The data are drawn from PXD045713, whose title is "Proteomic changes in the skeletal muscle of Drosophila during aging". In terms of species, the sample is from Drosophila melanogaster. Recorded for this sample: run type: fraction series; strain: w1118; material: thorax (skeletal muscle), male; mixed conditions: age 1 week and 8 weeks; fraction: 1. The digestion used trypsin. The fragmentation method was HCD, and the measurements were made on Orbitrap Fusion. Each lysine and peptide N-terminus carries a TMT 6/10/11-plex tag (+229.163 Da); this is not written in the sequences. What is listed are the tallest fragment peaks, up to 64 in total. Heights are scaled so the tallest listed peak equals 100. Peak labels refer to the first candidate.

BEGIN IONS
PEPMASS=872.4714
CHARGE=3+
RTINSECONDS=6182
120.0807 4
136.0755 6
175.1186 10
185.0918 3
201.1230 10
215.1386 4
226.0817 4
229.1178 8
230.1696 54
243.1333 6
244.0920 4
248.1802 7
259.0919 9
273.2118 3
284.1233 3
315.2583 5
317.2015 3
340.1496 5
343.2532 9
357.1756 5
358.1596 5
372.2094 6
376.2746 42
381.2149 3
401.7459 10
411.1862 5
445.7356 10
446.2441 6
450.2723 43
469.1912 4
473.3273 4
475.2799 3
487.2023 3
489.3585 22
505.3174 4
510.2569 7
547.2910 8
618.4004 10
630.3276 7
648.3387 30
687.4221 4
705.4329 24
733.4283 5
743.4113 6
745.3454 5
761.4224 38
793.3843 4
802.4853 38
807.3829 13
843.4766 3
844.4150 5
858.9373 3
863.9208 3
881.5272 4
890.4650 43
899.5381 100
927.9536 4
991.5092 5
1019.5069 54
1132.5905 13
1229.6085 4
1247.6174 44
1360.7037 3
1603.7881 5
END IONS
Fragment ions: 376.27 -> y1 +K | 489.36 -> y2 +L | 618.40 -> y3 +E | 705.43 -> y4 +S | 802.49 -> y5 +P | 401.75 -> y5++ | 899.54 -> y6 +P | 450.27 -> y6++ | 317.20 -> b1 +S | 446.24 -> b2 +E | 547.29 -> b3 +T | 648.34 -> b4 +T | 761.42 -> b5 +I | 890.47 -> b6 +E | 1019.51 -> b7 +E | 1132.59 -> b8 +I | 1247.62 -> b9 +D | 1360.70 -> b10 +I | 1603.79 -> b12 +EN | 687.42 -> y4-H2O | 881.53 -> y6-H2O | 630.33 -> b4-H2O | 743.41 -> b5-H2O | 1229.61 -> b9-H2O | 733.43 -> a5 | 991.51 -> a7 | 185.09 -> int(PS) | 201.12 -> int(ID-CO) | 215.14 -> int(TI) | 226.08 -> int(EN-H2O) | 229.12 -> int(ID) | 243.13 -> int(IE) | 244.09 -> int(EN) | 259.09 -> int(EE) | 340.15 -> int(EID-H2O) | 357.18 -> int(IEN) | 358.16 -> int(EID) | 411.19 -> int(PPSE) | 487.20 -> int(EEID) | 230.17 -> intact tag
Peptide: SETTIEEIDIENLPPSELK (confidence 0.99)
PTMs: only the fixed ones
Elemental formula: C109[13C]8H193N23[15N]2O41
Monoisotopic mass: 2614.3995 Da
Mass error: -2.7 ppm
Matched intensity: 85%
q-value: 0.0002
From protein: N(Alpha)-acetyltransferase 15/16, isoform A (Naa15-16, Q9VWI2)
Position in protein: 578-596
Precursor neutral mass: 2614.392 Da
Residues the ladder does not order: E11-N12